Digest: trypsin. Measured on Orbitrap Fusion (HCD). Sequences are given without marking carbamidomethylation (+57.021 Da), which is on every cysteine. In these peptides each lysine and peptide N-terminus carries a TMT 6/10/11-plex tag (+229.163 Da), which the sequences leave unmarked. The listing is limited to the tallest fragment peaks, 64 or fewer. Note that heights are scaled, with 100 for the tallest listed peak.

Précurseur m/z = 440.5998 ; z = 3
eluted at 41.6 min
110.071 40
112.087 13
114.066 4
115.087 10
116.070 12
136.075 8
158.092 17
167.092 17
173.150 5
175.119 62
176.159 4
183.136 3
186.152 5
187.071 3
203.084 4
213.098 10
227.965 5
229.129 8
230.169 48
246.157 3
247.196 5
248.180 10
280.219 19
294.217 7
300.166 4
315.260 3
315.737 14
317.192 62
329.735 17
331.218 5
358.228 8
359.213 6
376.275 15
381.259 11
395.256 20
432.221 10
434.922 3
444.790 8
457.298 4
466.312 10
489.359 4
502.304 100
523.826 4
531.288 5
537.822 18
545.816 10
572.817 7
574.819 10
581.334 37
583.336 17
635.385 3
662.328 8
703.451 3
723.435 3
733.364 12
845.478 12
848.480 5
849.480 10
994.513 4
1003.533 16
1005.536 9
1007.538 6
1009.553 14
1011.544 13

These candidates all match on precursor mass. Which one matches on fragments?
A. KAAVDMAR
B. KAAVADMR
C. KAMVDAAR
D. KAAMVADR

Chosen: C (KAMVDAAR). b and y ions matched in the spectrum: 7 for A, 5 for B, 13 for C and 5 for D.

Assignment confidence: high, 99%
Fragment matches:
imm R-17 112.087
y1-17 158.092
y1 175.119
int DA 187.071
int AM 203.084
y2-17 229.129
whole tag 230.169
y2 246.157
b1^2 294.217
y3-17 300.166
y3 317.192
b2^2 329.735
b3^2 395.256
y4 432.221
p-17^3 434.922
b4^2 444.790
b5^2 502.304
y5 531.288
b6^2 537.822
y6 662.328
y7 733.364